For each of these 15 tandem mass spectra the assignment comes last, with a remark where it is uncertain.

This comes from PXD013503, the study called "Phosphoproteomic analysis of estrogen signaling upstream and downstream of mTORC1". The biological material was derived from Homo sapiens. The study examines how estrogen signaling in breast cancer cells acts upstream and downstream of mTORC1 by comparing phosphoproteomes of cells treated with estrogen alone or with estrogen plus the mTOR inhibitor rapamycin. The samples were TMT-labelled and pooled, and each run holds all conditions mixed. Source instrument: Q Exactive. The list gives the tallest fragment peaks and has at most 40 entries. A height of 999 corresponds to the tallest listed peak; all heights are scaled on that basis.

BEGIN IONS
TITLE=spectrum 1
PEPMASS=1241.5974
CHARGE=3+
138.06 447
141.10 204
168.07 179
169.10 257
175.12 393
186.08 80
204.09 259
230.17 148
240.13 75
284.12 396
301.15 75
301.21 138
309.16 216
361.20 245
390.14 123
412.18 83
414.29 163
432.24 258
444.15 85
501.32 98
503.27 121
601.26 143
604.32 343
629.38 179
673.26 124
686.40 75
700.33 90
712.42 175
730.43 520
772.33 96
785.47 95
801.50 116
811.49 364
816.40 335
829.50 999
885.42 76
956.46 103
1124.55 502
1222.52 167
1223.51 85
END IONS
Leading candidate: no reliable match

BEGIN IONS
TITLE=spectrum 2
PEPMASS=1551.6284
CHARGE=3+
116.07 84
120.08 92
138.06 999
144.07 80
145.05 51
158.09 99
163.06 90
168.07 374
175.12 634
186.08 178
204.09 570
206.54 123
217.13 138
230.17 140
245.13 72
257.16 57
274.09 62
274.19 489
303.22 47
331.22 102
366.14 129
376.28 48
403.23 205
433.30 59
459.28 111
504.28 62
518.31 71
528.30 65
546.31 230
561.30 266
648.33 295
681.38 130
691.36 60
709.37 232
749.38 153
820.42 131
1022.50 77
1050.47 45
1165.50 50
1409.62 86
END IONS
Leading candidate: unidentified

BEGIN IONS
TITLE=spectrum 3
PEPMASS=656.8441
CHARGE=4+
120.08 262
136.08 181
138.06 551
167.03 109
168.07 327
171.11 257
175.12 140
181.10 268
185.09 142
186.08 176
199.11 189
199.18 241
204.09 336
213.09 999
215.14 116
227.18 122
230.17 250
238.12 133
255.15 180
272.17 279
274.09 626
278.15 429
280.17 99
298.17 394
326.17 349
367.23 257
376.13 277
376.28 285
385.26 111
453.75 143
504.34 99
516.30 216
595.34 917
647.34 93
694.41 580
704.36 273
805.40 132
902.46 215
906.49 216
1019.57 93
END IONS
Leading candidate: unidentified

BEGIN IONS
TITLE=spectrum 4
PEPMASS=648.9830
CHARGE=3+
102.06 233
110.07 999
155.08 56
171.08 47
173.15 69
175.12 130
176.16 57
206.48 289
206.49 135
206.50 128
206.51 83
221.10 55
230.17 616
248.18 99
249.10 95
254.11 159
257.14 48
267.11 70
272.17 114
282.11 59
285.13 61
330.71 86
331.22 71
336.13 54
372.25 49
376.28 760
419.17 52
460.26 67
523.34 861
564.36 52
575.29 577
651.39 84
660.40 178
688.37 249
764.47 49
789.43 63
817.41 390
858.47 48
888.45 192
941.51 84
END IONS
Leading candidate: [TMT6plex]-TEDLEATS[Phospho]EHFK[TMT6plex], fairly confident; else [TMT6plex]-TEDLEAT[Phospho]SEHFK[TMT6plex], doubtful
Peak annotations under the best match: 376.28 (y1), 523.34 (y2), 660.40 (y3), 330.71 (y3 2+), 331.22 (b1), 460.26 (b2), 575.29 (b3), 688.37 (b4), 817.41 (b5), 888.45 (b6), 858.47 (y5-H3PO4), 789.43 (a5), 249.10 (internal-EH-H2O), 257.14 (internal-HF-CO), 267.11 (internal-EH), 285.13 (internal-HF), 102.06 (imm(E)), 110.07 (imm(H)), 230.17 (cleaved tag)

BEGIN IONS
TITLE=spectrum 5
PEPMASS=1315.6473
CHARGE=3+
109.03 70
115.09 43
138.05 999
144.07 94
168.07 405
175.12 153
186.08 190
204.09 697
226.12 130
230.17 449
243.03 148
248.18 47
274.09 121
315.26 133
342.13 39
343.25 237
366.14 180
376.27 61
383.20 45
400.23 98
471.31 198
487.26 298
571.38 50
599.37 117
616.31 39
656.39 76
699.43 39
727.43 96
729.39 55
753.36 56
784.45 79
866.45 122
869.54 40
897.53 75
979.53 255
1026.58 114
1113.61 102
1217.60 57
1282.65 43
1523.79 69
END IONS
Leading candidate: [TMT6plex]-LQQGAGLESPQGQPEPGAAS[Phospho]PQRQQDLHLESPQR isolated at M+1, fairly confident
Peak annotations: 175.12 (y1), 400.23 (y3), 487.26 (y4), 616.31 (y5), 729.39 (y6), 866.45 (y7), 979.53 (y8), 343.25 (b1), 471.31 (b2), 599.37 (b3), 656.39 (b4), 727.43 (b5), 784.45 (b6), 897.53 (b7), 1026.58 (b8), 1113.61 (b9), 1523.79 (b13), 383.20 (y3-NH3), 315.26 (a1), 571.38 (a3), 699.43 (a5), 869.54 (a7), 1282.65 (p-H3PO4 3+), 226.12 (internal-PGA), 753.36 (internal-PQRQQD), 230.17 (cleaved tag)

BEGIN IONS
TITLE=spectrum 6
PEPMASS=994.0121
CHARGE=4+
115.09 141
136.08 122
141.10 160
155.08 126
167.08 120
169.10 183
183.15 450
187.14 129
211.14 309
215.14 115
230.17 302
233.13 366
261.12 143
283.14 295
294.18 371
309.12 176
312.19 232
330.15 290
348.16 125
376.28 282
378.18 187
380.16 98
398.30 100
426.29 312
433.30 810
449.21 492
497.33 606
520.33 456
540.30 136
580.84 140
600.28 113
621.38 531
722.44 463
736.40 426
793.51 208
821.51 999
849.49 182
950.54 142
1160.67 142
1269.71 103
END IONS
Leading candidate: not identified

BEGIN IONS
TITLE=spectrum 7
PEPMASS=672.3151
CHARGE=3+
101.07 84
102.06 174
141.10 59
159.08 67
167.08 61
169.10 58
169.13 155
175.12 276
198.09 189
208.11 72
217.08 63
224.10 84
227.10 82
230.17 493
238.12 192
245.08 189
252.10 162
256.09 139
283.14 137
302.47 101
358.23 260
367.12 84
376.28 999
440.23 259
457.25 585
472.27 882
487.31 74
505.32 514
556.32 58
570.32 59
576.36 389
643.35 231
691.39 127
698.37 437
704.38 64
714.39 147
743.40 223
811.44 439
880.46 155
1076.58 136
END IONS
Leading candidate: [TMT6plex]-RNSSS[Phospho]PVS[Phospho]PASVPGQR, leaning; else [TMT6plex]-RNSS[Phospho]SPVS[Phospho]PASVPGQR, doubtful
Peak annotations under the best match: 175.12 (y1), 457.25 (y4), 556.32 (y5), 643.35 (y6), 714.39 (y7), 811.44 (y8), 440.23 (y4-NH3), 880.46 (y9-H3PO4), 1076.58 (y11-H3PO4), 570.32 (b3-NH3), 743.40 (b5-H3PO4), 283.14 (internal-PGQ), 101.07 (imm(Q)), 230.17 (cleaved tag)

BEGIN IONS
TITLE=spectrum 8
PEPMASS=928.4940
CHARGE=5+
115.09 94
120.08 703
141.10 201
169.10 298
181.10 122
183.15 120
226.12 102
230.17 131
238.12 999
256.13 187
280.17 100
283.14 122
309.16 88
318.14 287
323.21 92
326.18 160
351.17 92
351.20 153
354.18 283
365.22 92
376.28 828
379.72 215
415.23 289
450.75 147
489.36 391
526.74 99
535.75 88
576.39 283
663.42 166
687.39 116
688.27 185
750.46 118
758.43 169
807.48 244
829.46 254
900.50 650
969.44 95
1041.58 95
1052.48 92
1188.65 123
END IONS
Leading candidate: no reliable match

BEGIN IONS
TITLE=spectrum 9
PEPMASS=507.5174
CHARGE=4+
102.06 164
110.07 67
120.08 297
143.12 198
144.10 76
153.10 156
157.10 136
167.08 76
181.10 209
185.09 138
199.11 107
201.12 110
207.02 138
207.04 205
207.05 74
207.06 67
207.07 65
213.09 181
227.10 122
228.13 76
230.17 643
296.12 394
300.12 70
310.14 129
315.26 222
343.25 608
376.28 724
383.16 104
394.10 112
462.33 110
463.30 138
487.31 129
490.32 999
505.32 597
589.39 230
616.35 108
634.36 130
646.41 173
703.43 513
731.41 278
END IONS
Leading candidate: [TMT6plex]-IFVGGLS[Phospho]PDTPEEK[TMT6plex], leaning; else [TMT6plex]-IFVGGLSPDT[Phospho]PEEK[TMT6plex], doubtful
Peak annotations under the best match: 376.28 (y1), 505.32 (y2), 634.36 (y3), 731.41 (y4), 343.25 (b1), 490.32 (b2), 589.39 (b3), 646.41 (b4), 703.43 (b5), 487.31 (y2-H2O), 616.35 (y3-H2O), 315.26 (a1), 462.33 (a2), 157.10 (internal-VG), 181.10 (internal-TP-H2O), 185.09 (internal-PD-CO), 199.11 (internal-TP), 213.09 (internal-PD), 227.10 (internal-PE), 228.13 (internal-GGL), 102.06 (imm(E)), 120.08 (imm(F)), 230.17 (cleaved tag)

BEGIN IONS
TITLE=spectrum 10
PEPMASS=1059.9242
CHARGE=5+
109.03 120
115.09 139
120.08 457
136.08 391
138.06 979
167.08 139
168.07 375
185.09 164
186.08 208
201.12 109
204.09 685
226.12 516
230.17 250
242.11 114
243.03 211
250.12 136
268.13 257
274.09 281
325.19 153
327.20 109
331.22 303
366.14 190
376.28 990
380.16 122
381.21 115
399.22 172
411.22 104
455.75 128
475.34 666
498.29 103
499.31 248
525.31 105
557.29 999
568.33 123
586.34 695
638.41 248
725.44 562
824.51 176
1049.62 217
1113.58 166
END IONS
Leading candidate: unknown

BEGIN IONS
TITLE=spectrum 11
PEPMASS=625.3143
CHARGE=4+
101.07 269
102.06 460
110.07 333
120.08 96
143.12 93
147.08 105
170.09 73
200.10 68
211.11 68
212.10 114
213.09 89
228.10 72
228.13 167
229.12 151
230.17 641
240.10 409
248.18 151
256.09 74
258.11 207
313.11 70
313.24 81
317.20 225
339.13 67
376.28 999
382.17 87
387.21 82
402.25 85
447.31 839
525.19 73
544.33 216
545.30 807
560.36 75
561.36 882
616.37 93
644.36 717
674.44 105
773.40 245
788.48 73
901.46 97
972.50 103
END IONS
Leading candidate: [TMT6plex]-SPMVEQAVQTGS[Phospho]ADNLNAK[TMT6plex], tentative; else [TMT6plex]-SPMVEQAVQT[Phospho]GSADNLNAK[TMT6plex], doubtful
Peak annotations under the best match: 376.28 (y1), 447.31 (y2), 561.36 (y3), 674.44 (y4), 788.48 (y5), 317.20 (b1), 545.30 (b3), 644.36 (b4), 773.40 (b5), 901.46 (b6), 972.50 (b7), 544.33 (y3-NH3), 616.37 (a4), 200.10 (internal-QA), 211.11 (internal-VE-H2O), 228.13 (internal-VQ), 229.12 (internal-VE), 240.10 (internal-EQ-H2O), 258.11 (internal-EQ), 101.07 (imm(Q)), 102.06 (imm(E)), 230.17 (cleaved tag)

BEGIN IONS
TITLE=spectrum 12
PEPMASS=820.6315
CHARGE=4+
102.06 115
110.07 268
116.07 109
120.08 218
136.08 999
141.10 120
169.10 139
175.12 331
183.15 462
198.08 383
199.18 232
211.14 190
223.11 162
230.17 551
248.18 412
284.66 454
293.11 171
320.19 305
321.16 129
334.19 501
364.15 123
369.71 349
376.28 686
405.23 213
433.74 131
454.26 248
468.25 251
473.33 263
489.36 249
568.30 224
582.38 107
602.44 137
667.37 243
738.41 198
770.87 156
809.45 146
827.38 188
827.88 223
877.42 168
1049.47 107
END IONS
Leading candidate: no peptide assigned

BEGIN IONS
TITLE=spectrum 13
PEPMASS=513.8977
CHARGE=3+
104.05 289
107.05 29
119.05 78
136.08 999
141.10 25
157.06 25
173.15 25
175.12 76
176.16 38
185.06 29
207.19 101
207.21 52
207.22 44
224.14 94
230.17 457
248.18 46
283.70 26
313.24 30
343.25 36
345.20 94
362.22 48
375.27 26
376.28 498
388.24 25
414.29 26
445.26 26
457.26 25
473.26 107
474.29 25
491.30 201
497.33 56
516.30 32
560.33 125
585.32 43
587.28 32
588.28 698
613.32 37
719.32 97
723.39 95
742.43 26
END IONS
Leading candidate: [TMT6plex]-DQDMYS[Phospho]DK[TMT6plex], confident
Peak annotations: 376.28 (y1), 491.30 (y2), 345.20 (b1), 473.26 (b2), 588.28 (b3), 719.32 (b4), 560.33 (y3-H3PO4), 723.39 (y4-H3PO4), 445.26 (a2), 104.05 (imm(M)), 136.08 (imm(Y)), 230.17 (cleaved tag)

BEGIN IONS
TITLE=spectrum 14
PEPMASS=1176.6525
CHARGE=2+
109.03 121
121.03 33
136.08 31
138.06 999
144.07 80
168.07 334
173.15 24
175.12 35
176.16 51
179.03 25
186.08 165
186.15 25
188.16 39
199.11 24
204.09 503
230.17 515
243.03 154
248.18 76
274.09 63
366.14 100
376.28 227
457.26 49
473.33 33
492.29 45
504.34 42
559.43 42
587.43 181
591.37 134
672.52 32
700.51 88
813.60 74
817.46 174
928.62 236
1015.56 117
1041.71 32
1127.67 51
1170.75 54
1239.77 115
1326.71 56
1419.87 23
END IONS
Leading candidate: [TMT6plex]-K[TMT6plex]LIDLES[Phospho]PTPESQK[TMT6plex], confident
Peak annotations: 376.28 (y1), 504.34 (y2), 591.37 (y3), 817.46 (y5), 1015.56 (y7), 587.43 (b1), 700.51 (b2), 813.60 (b3), 928.62 (b4), 1041.71 (b5), 1170.75 (b6), 1326.71 (y10-H3PO4), 1239.77 (b7-H3PO4), 559.43 (a1), 672.52 (a2), 1127.67 (p-H3PO4 2+), 230.17 (cleaved tag)

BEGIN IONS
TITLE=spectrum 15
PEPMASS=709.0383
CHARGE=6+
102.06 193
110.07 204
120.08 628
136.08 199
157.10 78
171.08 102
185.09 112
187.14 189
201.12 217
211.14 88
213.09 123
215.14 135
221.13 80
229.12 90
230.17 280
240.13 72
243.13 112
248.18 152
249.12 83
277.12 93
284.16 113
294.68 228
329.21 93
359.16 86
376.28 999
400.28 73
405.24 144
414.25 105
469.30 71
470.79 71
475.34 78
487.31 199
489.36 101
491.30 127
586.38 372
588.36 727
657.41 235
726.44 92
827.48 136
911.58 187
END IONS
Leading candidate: unidentified